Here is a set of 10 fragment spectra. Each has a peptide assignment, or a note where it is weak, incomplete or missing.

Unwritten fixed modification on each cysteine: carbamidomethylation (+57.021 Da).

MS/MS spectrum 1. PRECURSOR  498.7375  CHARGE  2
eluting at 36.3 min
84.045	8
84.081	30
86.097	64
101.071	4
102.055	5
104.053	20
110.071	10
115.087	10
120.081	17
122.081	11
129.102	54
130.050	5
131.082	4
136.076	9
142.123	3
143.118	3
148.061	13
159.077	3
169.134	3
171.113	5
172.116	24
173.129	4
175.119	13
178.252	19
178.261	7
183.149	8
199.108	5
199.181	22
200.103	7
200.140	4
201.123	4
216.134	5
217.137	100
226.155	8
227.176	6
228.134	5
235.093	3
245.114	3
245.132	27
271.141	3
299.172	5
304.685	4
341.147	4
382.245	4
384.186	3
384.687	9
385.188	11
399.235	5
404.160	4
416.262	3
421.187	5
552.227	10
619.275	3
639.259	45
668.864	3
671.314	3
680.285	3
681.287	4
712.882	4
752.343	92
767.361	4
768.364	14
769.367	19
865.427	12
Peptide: MILSMMDR
ID confidence: near certain, 98%
Alternatives: -
Protein: Transcriptional repressor CTCF (CTCF, P49711) | Taxon: Homo sapiens | Order taken from the database: M6-D7
Peak identities: 86.10 = immonium L/I; 104.05 = immonium M; 173.13 = int LS-CO; 175.12 = y1; 199.18 = int IL-CO; 201.12 = int LS; 217.14 = a2; 227.18 = int IL; 245.13 = b2; 404.16 = y3-NH3; 421.19 = y3; 552.23 = y4; 639.26 = y5; 752.34 = y6; 865.43 = y7

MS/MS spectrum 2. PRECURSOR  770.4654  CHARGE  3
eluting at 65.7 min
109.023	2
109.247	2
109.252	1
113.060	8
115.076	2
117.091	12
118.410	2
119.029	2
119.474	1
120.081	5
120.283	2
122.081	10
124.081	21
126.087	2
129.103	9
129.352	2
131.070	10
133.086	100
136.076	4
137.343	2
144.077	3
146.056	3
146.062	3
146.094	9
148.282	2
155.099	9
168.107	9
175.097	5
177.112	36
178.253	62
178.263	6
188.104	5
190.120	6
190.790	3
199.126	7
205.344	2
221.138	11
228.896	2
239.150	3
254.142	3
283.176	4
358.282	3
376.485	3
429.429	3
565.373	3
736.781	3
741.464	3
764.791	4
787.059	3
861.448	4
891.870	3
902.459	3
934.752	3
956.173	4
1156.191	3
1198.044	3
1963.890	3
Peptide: no confident match

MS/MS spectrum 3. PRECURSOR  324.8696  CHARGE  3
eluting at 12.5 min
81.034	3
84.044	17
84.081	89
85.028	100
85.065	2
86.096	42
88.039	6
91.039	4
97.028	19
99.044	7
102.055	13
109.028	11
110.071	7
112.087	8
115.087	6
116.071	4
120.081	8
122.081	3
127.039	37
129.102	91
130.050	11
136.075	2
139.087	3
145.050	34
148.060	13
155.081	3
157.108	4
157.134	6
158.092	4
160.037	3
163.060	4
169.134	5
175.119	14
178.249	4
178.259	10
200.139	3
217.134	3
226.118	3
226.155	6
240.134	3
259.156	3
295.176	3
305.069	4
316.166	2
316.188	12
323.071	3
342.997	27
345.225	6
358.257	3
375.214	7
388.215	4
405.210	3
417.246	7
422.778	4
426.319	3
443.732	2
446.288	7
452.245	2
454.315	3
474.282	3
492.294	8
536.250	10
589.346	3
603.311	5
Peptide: no peptide assigned

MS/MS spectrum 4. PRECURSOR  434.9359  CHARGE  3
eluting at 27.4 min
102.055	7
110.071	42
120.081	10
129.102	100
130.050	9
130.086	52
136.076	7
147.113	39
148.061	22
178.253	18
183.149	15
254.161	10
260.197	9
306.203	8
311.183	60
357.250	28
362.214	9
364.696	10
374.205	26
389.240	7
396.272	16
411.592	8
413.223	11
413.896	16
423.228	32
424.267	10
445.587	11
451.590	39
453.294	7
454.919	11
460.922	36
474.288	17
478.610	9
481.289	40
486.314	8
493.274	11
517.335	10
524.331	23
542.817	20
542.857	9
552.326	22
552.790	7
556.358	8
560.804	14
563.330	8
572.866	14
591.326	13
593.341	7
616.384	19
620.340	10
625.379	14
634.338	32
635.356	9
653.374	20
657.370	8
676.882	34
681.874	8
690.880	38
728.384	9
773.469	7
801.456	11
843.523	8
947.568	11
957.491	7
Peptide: MSAKVRLKKLE
ID confidence: likely, 70%
Alternatives: -
Peak identities: 102.06 = immonium E; 130.05 = y1-H2O; 148.06 = y1; 389.24 = y3; 517.34 = y4; 542.86 = y9^2+

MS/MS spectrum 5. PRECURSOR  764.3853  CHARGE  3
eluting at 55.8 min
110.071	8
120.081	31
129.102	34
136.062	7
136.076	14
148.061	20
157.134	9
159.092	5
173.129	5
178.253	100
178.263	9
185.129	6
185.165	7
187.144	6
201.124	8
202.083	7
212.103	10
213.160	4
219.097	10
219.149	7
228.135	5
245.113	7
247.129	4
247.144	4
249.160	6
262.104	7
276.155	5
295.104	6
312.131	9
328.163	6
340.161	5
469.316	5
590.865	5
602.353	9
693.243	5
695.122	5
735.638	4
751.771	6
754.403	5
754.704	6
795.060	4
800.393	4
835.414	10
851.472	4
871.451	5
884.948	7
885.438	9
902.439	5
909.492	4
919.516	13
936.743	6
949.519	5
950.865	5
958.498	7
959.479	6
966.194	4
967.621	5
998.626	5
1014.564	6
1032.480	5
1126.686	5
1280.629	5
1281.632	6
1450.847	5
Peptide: no confident match

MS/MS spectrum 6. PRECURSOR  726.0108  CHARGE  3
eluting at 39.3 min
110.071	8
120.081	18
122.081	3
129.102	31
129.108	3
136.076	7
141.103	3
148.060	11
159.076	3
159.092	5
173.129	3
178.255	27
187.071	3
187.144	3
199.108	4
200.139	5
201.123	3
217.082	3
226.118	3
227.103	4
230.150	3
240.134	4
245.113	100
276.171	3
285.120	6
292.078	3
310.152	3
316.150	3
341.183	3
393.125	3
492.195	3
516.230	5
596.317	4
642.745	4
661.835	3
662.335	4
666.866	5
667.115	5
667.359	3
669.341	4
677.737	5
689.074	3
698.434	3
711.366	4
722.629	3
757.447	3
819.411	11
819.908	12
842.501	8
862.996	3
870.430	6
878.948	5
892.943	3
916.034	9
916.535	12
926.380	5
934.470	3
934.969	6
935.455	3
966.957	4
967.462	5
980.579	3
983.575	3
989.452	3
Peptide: MTKKQVTLTCMVTDFM(+15.99)PE
ID confidence: very likely, 90%
Alternatives: -
Order taken from the database: M1-C10, T13-D14
Peak identities: 120.08 = immonium F; 148.06 = y1; 227.10 = y2-H2O; 245.11 = y2; 316.15 = int VTD; 393.13 = int TCM; 492.20 = int TCMV; 596.32 = b10^2+; 661.84 = b11^2+; 662.34 = b11^2+ M+1; 711.37 = b12^2+; 819.41 = b14^2+; 819.91 = b14^2+ M+1; 892.94 = b15^2+

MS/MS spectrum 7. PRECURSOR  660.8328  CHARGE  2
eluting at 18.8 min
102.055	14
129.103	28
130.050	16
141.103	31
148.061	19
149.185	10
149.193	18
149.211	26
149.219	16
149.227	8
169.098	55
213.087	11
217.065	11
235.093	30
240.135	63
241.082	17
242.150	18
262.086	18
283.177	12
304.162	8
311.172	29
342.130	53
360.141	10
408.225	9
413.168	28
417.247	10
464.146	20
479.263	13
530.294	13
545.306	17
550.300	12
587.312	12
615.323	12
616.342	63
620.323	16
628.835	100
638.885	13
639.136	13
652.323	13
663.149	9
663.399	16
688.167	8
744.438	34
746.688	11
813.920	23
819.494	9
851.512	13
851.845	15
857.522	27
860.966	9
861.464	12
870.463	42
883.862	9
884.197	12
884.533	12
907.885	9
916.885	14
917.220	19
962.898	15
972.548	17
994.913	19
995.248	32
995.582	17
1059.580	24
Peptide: M(+15.99)NSDLKAQLRE
ID confidence: near certain, 99%
Alternatives: -
Protein: Small ribosomal subunit protein eS7 (RPS7, P62081) | Taxon: Homo sapiens | Order taken from the database: M1-N2
Peak identities: 102.06 = immonium E; 130.05 = y1-H2O; 148.06 = y1; 262.09 = b2; 304.16 = y2; 417.25 = y3; 464.15 = b4; 530.29 = y9^2+; 545.31 = y4; 587.31 = b10^2+; 616.34 = y5; 628.84 = precursor-CH4SO^2+; 652.32 = precursor-NH3^2+; 744.44 = y6; 857.52 = y7; 972.55 = y8; 1059.58 = y9

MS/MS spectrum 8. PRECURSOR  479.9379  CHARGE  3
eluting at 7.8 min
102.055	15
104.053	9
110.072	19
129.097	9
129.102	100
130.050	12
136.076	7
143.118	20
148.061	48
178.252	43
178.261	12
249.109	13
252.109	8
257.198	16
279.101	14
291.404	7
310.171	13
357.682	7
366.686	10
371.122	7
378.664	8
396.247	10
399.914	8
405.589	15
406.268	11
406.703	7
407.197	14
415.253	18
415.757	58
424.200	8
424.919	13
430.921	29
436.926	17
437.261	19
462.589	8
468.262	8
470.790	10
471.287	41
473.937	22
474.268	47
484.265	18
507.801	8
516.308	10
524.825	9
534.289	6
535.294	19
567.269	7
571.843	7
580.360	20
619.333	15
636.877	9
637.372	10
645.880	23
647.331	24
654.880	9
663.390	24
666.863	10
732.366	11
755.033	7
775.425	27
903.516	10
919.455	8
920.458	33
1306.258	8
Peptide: AQRQYKKKKME
ID confidence: near certain, 99%
Alternatives: -
Protein: Thyroid transcription factor 1-associated protein 26 (CCDC59, Q9P031) | Taxon: Homo sapiens | Order taken from the database: A1-Q4
Peak identities: 102.06 = immonium E; 104.05 = immonium M; 130.05 = y1-H2O; 136.08 = immonium Y; 148.06 = y1; 279.10 = y2; 396.25 = y6^2+; 407.20 = y3; 473.94 = precursor-H2O^3+; 474.27 = precursor-NH3^3+; 484.27 = b4; 507.80 = b8-NH3^2+; 516.31 = b8^2+; 535.29 = y4; 571.84 = b9-NH3^2+; 580.36 = b9^2+; 619.33 = a5; 636.88 = b10-H2O^2+; 637.37 = b10-NH3^2+; 645.88 = b10^2+; 647.33 = b5; 663.39 = y5; 775.43 = b6; 903.52 = b7

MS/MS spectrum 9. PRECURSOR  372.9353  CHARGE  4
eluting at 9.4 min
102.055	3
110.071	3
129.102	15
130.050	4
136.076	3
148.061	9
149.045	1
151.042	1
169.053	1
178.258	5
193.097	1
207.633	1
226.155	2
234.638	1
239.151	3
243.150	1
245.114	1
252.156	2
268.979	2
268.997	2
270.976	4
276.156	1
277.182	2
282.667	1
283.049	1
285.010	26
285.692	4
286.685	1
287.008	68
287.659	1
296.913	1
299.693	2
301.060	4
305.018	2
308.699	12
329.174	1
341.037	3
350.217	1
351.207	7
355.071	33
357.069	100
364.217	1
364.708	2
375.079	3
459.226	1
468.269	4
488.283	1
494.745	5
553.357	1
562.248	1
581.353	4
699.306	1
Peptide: RKGYSPTHREEE
ID confidence: very likely, 90%
Alternatives: -
Protein: Filaggrin (FLG, P20930) | Taxon: Homo sapiens | Order taken from the database: R1-T7, R9-E11
Peak identities: 102.06 = immonium E; 110.07 = immonium H; 130.05 = y1-H2O; 136.08 = immonium Y; 148.06 = y1; 287.66 = b5-H2O^2+; 562.25 = y4; 699.31 = y5

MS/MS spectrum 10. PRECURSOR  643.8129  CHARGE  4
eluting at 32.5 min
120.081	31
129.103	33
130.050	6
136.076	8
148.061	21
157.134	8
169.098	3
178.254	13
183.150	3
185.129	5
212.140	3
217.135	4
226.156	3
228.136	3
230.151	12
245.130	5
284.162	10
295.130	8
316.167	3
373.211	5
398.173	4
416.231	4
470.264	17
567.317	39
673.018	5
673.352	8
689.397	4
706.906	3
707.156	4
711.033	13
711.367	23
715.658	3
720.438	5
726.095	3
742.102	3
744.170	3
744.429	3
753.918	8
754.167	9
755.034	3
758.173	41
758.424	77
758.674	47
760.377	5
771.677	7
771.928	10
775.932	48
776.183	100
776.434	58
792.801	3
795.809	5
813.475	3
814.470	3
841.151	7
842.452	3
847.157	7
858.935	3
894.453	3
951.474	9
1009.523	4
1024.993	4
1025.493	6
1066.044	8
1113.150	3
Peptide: TKWSLLQQQKTARSNMDNM(+15.99)FE
ID confidence: likely, 75%
Alternatives: TKWSLLQQQKTARSNM(+15.99)DNMFE (long shot, 15%)
Positional isomers that this scan does not fully resolve.
Protein: Keratin, type II cytoskeletal 8 (KRT8, P05787) | Taxon: Homo sapiens
Peak identities (first sequence): 120.08 = immonium F; 130.05 = y1-H2O; 148.06 = y1; 212.14 = b2-H2O; 230.15 = b2; 295.13 = y2; 416.23 = b3; 673.02 = b17^3+; 673.35 = b17^3+ M+1; 711.03 = b18^3+; 711.37 = b18^3+ M+1; 1066.04 = b18^2+

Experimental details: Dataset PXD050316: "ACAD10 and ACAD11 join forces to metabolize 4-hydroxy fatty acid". The biological material was derived from Homo sapiens. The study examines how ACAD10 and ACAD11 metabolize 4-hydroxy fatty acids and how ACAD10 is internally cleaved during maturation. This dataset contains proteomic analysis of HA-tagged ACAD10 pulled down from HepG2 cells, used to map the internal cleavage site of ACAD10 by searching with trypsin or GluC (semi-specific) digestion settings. The sample: material: cell lysate affinity pull-down; extract: anti-HA pull-down. The protein sample was treated with Glu-C for digestion. How were the spectra acquired? On Orbitrap Fusion Lumos, using HCD.